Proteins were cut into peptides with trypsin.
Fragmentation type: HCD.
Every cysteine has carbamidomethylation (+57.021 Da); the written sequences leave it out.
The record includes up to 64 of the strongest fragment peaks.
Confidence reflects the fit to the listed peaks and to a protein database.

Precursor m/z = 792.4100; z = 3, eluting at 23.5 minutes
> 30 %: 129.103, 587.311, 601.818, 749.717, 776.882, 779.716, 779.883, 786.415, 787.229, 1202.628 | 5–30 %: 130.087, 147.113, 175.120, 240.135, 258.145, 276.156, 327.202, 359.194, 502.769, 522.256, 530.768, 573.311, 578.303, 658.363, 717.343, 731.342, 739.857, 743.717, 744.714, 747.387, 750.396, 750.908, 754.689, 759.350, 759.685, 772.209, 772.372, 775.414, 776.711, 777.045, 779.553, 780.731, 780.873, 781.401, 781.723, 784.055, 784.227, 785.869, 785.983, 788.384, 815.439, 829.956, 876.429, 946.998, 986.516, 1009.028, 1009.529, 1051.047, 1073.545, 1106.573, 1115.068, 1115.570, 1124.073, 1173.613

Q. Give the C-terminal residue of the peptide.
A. Lysine, K.

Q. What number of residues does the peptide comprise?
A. 20 residues.

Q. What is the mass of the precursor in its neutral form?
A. A neutral mass of 2374.208 Da follows from (m/z − 1.00728) × 3.

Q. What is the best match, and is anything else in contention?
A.
  KTETQEKNTLPTKETIEQEK [0.90]

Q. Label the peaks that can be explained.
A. y1 = 147.113, y2 = 276.156, y6 = 747.387, y7 = 876.429, y8++ = 502.769, y10 = 1202.628, y10++ = 601.818, y11++ = 658.363, y14++ = 829.956, y17++ = 1009.028, y18++ = 1073.545, y19++ = 1124.073, y19+++ = 749.717, b3 = 359.194, b6 = 717.343, b9++ = 530.768, b10 = 1173.613, b10++ = 587.311, b17++ = 986.516, b19++ = 1115.068, y1-H2O = 129.103, y1-NH3 = 130.087, y2-H2O = 258.145, b9-NH3++ = 522.256, b10-H2O++ = 578.303, precursor-H2O+++ = 786.415, internal PTK = 327.202, y17++ isotope = 1009.529, b19++ isotope = 1115.570